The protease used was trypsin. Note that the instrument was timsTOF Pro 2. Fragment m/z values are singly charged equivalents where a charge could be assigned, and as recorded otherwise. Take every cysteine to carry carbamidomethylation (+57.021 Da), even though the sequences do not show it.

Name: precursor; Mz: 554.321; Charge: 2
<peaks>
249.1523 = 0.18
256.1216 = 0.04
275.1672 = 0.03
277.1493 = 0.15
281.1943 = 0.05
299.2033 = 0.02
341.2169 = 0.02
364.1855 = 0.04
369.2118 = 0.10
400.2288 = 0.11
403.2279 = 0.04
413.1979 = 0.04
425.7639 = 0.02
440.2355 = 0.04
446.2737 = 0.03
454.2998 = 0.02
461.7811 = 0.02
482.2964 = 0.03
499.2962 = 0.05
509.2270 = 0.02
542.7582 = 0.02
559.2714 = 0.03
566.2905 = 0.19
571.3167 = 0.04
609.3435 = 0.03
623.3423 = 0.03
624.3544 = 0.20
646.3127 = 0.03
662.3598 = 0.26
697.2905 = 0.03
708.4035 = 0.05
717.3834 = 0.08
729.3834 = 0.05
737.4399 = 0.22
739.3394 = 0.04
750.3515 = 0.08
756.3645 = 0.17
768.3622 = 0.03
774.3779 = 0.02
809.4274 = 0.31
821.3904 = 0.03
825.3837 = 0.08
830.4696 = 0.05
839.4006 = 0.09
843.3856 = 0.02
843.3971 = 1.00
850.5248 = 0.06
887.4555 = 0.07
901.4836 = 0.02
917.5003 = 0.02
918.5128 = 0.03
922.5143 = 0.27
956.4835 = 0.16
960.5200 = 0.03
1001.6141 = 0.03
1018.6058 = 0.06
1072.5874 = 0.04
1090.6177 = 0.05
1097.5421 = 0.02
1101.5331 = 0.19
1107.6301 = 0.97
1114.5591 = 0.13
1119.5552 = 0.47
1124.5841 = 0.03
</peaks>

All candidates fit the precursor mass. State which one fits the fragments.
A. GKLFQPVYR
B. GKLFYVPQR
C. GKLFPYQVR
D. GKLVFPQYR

Selected: B, GKLFYVPQR.

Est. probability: 99%
Fragment assignments: 400.2288: y3; 499.2962: y4; 662.3598: y5; 809.4274: y6; 922.5143: y7; 299.2033: b3; 446.2737: b4; 609.3435: b5; 708.4035: b6; 403.2279: b7 2+; 281.1943: b3-H2O; 1107.6301: p